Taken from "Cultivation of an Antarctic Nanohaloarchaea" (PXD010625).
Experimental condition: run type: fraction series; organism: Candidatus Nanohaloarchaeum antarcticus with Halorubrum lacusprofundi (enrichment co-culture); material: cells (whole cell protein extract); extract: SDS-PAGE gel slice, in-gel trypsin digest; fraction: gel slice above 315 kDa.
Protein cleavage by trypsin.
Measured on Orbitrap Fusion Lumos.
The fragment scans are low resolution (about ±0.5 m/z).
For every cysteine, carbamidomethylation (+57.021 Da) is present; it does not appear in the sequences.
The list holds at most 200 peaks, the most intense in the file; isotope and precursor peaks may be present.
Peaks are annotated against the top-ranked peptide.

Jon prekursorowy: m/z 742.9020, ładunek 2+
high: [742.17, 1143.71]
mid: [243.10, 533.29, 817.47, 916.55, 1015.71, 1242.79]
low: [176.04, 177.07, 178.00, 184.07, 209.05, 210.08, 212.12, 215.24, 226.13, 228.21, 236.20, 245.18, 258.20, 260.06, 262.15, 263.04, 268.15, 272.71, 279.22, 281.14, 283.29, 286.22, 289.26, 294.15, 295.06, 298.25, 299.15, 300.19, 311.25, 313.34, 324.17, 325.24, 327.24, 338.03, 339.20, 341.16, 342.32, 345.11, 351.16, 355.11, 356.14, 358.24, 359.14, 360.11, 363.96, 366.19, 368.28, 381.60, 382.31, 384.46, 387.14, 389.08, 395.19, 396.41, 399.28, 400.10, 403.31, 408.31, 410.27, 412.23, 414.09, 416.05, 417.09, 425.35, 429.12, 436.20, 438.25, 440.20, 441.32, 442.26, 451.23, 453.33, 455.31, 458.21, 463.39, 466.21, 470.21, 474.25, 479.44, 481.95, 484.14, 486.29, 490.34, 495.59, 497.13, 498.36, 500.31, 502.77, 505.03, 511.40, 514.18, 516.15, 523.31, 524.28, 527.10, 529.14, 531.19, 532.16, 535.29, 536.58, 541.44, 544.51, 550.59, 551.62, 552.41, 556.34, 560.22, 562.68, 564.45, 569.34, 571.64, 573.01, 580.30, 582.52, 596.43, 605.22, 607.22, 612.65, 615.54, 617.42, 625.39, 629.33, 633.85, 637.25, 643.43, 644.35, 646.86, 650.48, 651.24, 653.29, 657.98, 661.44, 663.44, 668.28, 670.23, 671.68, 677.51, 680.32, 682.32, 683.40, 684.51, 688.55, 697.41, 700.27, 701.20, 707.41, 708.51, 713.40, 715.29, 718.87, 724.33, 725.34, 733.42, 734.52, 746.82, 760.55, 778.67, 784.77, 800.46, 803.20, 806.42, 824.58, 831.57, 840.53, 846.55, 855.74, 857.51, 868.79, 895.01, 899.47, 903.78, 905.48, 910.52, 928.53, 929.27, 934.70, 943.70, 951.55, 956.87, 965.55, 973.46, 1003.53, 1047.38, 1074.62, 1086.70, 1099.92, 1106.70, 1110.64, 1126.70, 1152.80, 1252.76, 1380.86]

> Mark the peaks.
436.20 -> y4, 533.29 -> y5, 661.44 -> y6, 760.55 -> y7, 817.47 -> y8, 916.55 -> y9, 1015.71 -> y10, 1086.70 -> y11, 1143.71 -> y12, 1242.79 -> y13, 243.10 -> b2, 342.32 -> b3, 399.28 -> b4, 470.21 -> b5, 569.34 -> b6, 643.43 -> y6-18, 800.46 -> y8-17, 226.13 -> b2-17, 324.17 -> b3-18, 325.24 -> b3-17, 382.31 -> b4-17, 453.33 -> b5-17, 552.41 -> b6-17, 650.48 -> b7-18, 707.41 -> b8-18, 442.26 -> a5, 541.44 -> a6, 644.35 -> y6-18+i, 708.51 -> b8-18+i

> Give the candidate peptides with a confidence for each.
- NQVGAVVGVQPFGGR (0.99)

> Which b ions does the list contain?
b2, b3, b4, b5 and b6.

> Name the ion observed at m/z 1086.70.
m/z 1086.70: y11, the last 11 residues (AVVGVQPFGGR), charge 1+.

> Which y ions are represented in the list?
y4, y5, y6, y7, y8, y9, y10, y11, y12 and y13.